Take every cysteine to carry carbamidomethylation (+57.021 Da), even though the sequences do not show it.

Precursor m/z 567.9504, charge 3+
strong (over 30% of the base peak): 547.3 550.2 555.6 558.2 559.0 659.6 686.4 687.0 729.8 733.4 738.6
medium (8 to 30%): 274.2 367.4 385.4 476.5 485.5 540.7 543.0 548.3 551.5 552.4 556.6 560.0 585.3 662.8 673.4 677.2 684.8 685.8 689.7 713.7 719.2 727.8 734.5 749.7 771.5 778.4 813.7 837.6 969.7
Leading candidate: LLGTPTEEQWPAMTK - 90%
Calculated mass: 1700.8444 Da | Protein's organism: Mus musculus | Measured neutral mass: 1700.829 Da | Residues whose order the peaks leave open: G3-T4, P5-Q9, P11-A12, M13-T14
Peaks accounted for:
- y5²⁺, 274.2
- y6²⁺ or b4-H2O, 367.4
- b4, 385.4
- b9-H2O²⁺, 476.5
- b9²⁺, 485.5
- y5, 547.3
- y5 M+1, 548.3
- y9-H2O²⁺, 551.5
- y11²⁺, 659.6
- b12²⁺, 662.8
- b13-H2O²⁺, 719.2
- y6, 733.4
- y6 M+1, 734.5
- y13²⁺, 738.6
- b14²⁺, 778.4
- b9, 969.7

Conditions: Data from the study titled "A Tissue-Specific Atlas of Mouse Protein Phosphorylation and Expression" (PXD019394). The sample was taken from Mus musculus. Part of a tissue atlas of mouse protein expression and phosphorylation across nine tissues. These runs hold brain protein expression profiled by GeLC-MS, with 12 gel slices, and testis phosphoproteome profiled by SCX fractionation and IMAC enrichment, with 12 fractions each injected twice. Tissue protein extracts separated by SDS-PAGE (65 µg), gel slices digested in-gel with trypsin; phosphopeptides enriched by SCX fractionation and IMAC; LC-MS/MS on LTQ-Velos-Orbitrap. Sample conditions: run type: fraction series; material: brain; extract: whole proteome, in-gel tryptic digest; fraction: 10. Protein digestion was performed with trypsin. Fragmented by CID. Fragment m/z values are accurate only to about 0.5.